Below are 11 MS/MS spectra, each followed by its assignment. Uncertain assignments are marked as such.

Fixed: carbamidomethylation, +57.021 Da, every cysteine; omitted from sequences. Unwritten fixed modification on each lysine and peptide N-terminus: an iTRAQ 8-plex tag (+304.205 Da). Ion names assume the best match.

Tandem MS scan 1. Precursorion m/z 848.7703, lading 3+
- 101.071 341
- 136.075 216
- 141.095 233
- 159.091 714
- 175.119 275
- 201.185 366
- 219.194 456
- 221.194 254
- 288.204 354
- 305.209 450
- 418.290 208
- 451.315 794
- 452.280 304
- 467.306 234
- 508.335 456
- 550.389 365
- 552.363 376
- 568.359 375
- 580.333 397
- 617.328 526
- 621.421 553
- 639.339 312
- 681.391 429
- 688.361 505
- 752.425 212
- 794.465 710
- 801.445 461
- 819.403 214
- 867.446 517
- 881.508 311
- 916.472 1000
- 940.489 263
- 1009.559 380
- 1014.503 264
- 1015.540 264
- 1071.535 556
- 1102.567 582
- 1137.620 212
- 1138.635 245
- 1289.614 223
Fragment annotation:
- 101.07: immonium Q
- 175.12: y1
- 288.20: y2
- 452.28: b1
- 580.33: b2
- 617.33: y5
- 681.39: b3
- 688.36: y6
- 794.47: b4
- 801.45: y7
- 881.51: b5
- 916.47: y8
- 1009.56: b6
- 1015.54: y9
- 1102.57: y10
- 1137.62: b7
ID: FQTLSQQGTM(ox)SVDLAAEELR
Assignment confidence: 99%
Monoisotopic mass: 2543.2844 Da | Cleavages seen: 15 of 19 | Protein match: TrmE-type G domain-containing protein (PHATRDRAFT_bd1812, B7S473) | Residues: 560-579 | Residues whose order the peaks leave open: G8-M10, A16-E18

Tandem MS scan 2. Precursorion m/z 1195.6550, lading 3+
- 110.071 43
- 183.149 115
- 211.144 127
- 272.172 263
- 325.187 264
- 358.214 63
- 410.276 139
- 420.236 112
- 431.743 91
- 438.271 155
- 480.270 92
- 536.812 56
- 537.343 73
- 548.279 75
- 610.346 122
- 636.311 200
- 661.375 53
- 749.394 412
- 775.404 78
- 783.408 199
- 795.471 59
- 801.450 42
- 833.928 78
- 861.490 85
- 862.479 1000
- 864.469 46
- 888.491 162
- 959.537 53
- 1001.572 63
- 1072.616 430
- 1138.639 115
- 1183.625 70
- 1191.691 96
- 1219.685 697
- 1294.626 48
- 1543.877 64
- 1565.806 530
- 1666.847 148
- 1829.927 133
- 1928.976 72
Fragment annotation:
- 110.07: immonium H
- 183.15: int(LP-CO)
- 211.14: int(LP)
- 272.17: y2
- 325.19: int(PLGG)
- 358.21: int(PLF)
- 420.24: b1
- 438.27: int(PLGGI)
- 548.28: y4
- 636.31: b3
- 661.38: y5
- 749.39: b4
- 775.40: y6
- 783.41: y13²⁺
- 833.93: y14²⁺
- 862.48: b5
- 888.49: y7
- 959.54: b6
- 1001.57: y8
- 1072.62: b7
- 1138.64: y9
- 1183.63: y21²⁺
- 1191.69: a8
- 1219.69: b8
- 1543.88: b12
- 1565.81: y13
- 1666.85: y14
- 1829.93: y15
- 1928.98: y16
ID: DSEILPLFPLGGIVYTPNSEHILNIFEPR
Assignment confidence: 99%
Monoisotopic mass: 3583.9233 Da | Cleavages seen: 19 of 28 | Protein match: Lon N-terminal domain-containing protein (PTTT1_LOCUS37390, A0A8J9X6G6) | Residues: 114-142 | Residues whose order the peaks leave open: S2-E3, P9-G12, P17-E20, F26-E27, P28-R29

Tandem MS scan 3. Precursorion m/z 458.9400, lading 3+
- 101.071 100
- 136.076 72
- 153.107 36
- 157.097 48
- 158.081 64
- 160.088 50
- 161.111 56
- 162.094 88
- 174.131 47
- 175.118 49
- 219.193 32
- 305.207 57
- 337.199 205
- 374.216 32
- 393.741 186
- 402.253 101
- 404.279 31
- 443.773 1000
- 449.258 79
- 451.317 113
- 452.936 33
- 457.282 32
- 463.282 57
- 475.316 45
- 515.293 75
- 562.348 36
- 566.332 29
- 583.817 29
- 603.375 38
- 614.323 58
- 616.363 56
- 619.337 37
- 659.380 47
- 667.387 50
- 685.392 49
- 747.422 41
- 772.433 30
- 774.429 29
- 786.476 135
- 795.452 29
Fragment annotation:
- 101.07: immonium Q
- 175.12: y1
- 452.94: prec-H2O³⁺
- 463.28: b2
- 515.29: y5
- 562.35: b3
- 667.39: y7-H2O
- 685.39: y7
- 747.42: b5
- 795.45: y8-H2O
ID: TGVQGLTAPAR
Assignment confidence: 90%
Monoisotopic mass: 1373.7934 Da | Cleavages seen: 6 of 10 | Protein match: Calcineurin-like phosphoesterase domain-containing protein (PHATRDRAFT_48680, B7G833) | Residues: 560-570 | Residues whose order the peaks leave open: T1-G2, T7-A10

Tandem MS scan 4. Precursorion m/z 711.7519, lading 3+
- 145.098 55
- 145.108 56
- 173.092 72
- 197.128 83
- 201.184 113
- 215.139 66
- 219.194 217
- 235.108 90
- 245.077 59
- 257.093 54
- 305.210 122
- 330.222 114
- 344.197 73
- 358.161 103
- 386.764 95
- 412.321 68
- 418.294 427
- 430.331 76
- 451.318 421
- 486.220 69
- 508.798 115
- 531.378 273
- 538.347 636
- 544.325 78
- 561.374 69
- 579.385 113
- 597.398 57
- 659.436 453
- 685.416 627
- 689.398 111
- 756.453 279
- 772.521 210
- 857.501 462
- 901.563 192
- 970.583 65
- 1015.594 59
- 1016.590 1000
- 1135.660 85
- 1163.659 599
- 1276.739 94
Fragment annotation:
- 145.10: int(TA-CO)
- 173.09: int(TA)
- 197.13: int(IT-H2O)
- 215.14: int(IT)
- 235.11: int(FS)
- 245.08: int(ED)
- 305.21: intact tag
- 358.16: int(LED)
- 418.29: b1
- 451.32: y1
- 486.22: int(QLED)
- 531.38: b2
- 538.35: y2
- 659.44: b3
- 685.42: y3
- 756.45: y4
- 772.52: b4
- 857.50: y5
- 901.56: b5
- 970.58: y6
- 1016.59: b6
- 1135.66: a7
- 1163.66: b7
- 1276.74: b8
ID: ILQLEDFITAFSK
Assignment confidence: 99%
Monoisotopic mass: 2132.2343 Da | Cleavages seen: 12 of 12 | Protein match: Ion transport domain-containing protein (PHATRDRAFT_44535, B7FUF5) | Residues: 1113-1125 | Residues whose order the peaks leave open: none

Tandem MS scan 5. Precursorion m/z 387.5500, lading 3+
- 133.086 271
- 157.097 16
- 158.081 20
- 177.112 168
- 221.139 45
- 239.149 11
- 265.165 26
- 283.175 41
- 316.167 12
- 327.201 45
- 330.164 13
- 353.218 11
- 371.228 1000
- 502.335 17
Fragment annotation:
- 330.16: b3²⁺
- 502.34: y4
ID: GCHLITR
Assignment confidence: 60%

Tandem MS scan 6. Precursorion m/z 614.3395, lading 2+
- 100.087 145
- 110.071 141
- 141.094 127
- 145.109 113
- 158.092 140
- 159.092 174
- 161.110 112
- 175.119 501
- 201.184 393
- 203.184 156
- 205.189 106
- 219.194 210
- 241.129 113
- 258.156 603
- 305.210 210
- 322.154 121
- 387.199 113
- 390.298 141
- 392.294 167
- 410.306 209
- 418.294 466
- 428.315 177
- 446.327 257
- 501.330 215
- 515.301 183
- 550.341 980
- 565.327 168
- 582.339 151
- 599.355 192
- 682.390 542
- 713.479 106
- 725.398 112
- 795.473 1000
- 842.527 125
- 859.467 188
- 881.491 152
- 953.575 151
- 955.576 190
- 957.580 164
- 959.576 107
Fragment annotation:
- 158.09: y1-NH3
- 175.12: y1
- 258.16: y2-CH4SO
- 305.21: intact tag
- 322.15: y2
- 387.20: y3-CH4SO
- 390.30: a1
- 418.29: b1
- 501.33: b2-CH4SO
- 565.33: b2
- 582.34: prec-CH4SO²⁺
- 599.36: y5-CH4SO
- 842.53: b5-CH4SO
ID: LM(ox)LVEM(ox)R
Assignment confidence: 98%
Monoisotopic mass: 1226.6670 Da | Cleavages seen: 4 of 6 | Protein match: RRM domain-containing protein (PTTT1_LOCUS4302, A0A8J9X176) | Residues: 83-89 | Residues whose order the peaks leave open: L3-E5

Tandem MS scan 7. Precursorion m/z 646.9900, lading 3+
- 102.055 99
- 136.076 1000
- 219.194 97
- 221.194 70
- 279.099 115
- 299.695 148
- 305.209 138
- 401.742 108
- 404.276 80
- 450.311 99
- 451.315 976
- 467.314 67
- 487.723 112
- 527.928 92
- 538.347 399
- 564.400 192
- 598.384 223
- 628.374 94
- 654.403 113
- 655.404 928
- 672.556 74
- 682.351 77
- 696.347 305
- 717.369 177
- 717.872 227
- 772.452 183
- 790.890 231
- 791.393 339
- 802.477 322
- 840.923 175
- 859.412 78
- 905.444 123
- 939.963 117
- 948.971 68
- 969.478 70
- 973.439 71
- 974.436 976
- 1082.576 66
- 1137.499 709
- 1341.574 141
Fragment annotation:
- 102.06: immonium E
- 136.08: immonium Y
- 299.70: y2²⁺
- 305.21: intact tag
- 401.74: y4²⁺
- 451.32: y1
- 598.38: y2
- 655.40: y3
- 696.35: b3
- 802.48: y4
- 859.41: b4
- 974.44: b5
- 1137.50: b6
ID: DFEYDYFGFK
Assignment confidence: 99%
Monoisotopic mass: 1937.9661 Da | Cleavages seen: 7 of 9 | Protein match: Ribonucleoside-diphosphate reductase (PHATRDRAFT_42726, B7FPB6) | Residues: 142-151 | Residues whose order the peaks leave open: D1-E3

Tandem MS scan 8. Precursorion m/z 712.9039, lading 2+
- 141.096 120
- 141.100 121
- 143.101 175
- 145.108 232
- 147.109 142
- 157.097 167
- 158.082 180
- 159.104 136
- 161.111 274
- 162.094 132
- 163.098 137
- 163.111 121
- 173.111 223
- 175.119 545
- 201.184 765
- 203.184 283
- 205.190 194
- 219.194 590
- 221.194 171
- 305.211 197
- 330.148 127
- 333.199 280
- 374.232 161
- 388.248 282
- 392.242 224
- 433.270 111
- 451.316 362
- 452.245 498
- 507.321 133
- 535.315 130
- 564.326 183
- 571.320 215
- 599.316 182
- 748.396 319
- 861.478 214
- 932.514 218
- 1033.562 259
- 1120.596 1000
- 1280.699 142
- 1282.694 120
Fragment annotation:
- 175.12: y1
- 305.21: intact tag
- 392.24: b1
- 564.33: b3
- 748.40: y8
- 861.48: y9
- 932.51: y10
- 1033.56: y11
ID: STALGSASSALR
Assignment confidence: 90%
Monoisotopic mass: 1423.7938 Da | Cleavages seen: 5 of 11 | Protein match: ethanolamine kinase (PTTT1_LOCUS41744, A0A8J9X6U1) | Residues: 49-60 | Residues whose order the peaks leave open: G5-L11

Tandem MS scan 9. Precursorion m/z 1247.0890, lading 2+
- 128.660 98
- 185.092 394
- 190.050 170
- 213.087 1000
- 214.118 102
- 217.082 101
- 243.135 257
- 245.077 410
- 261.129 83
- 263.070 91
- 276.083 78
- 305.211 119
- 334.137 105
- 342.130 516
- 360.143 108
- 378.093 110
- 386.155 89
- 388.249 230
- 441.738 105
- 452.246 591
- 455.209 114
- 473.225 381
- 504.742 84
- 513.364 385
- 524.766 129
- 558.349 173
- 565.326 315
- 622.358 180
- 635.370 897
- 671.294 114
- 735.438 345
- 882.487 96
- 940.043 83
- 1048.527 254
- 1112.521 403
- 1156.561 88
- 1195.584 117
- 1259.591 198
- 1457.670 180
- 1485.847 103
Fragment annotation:
- 243.14: y2-H2O
- 305.21: intact tag
- 334.14: int(FDA)
- 342.13: int(PDE)
- 378.09: int(M(ox)DD)
- 452.25: b1
- 455.21: y4-H2O
- 473.23: y4
- 565.33: b2
- 622.36: b3
- 735.44: b4
- 882.49: b5
- 1048.53: b7-CH4SO
- 1112.52: b7
- 1259.59: b8
ID: M(ox)IGLM(ox)DDFFDALSDIPDEI
Assignment confidence: 90%
Monoisotopic mass: 2492.1646 Da | Cleavages seen: 8 of 18 | Protein match: Uncharacterized protein (PTTT1_LOCUS36871, A0A8J9THU3) | Residues: 84-102 | Residues whose order the peaks leave open: F9-I15, P16-I19

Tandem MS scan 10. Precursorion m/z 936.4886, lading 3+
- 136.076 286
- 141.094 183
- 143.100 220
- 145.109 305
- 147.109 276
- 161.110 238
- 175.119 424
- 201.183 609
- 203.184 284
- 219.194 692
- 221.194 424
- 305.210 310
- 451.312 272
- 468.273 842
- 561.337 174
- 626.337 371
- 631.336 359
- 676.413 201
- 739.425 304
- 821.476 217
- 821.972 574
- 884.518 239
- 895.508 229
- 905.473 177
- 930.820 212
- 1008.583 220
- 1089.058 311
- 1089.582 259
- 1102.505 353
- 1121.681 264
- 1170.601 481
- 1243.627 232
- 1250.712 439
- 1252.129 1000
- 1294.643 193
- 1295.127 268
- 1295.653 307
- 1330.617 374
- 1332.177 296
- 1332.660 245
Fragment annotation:
- 136.08: immonium Y
- 175.12: y1
- 305.21: intact tag
- 468.27: b1
- 561.34: y6²⁺
- 631.34: b2
- 739.43: y9²⁺
- 895.51: y4
- 930.82: prec-NH3³⁺
- 1008.58: y5
- 1089.06: y16²⁺
- 1102.51: b7
- 1121.68: y6
- 1170.60: y17²⁺
- 1250.71: y7
- 1330.62: b9
ID: YYGGNENIDQVELLCQKR
Assignment confidence: 99%
Monoisotopic mass: 2806.4533 Da | Cleavages seen: 9 of 17 | Protein match: Serine hydroxymethyltransferase-like domain-containing protein (PTTT1_LOCUS3760, A0A8J9WYX8) | Residues: 86-103 | Residues whose order the peaks leave open: G3-N7, I8-D9, Q10-V11, C15-K17

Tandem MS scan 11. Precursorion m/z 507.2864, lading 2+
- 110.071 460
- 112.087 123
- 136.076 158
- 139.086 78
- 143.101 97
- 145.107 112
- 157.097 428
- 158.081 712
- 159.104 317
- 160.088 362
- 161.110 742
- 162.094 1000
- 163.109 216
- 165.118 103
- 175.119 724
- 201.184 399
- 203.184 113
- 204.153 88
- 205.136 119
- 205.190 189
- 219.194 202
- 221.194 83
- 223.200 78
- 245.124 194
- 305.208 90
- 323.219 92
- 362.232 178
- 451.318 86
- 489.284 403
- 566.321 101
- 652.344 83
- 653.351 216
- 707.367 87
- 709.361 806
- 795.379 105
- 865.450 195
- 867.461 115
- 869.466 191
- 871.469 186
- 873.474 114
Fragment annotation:
- 112.09: immonium R-NH3
- 175.12: y1
- 245.12: y2-NH3
- 362.23: b1
- 566.32: b3
- 652.34: y6
- 653.35: b4
ID: GFGSVSR
Assignment confidence: 90%
Monoisotopic mass: 1012.5608 Da | Cleavages seen: 4 of 6 | Protein match: Uncharacterized protein (PHATRDRAFT_47134, B7G2L2) | Residues: 594-600 | Residues whose order the peaks leave open: F2-G3, V5-S6

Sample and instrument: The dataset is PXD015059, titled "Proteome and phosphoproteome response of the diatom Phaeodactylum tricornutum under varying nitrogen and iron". organism=Phaeodactylum tricornutum. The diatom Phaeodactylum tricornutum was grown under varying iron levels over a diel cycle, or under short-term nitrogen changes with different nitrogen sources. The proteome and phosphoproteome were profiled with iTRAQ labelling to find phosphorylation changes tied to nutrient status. Digested with trypsin. Instrument | LTQ Orbitrap Velos.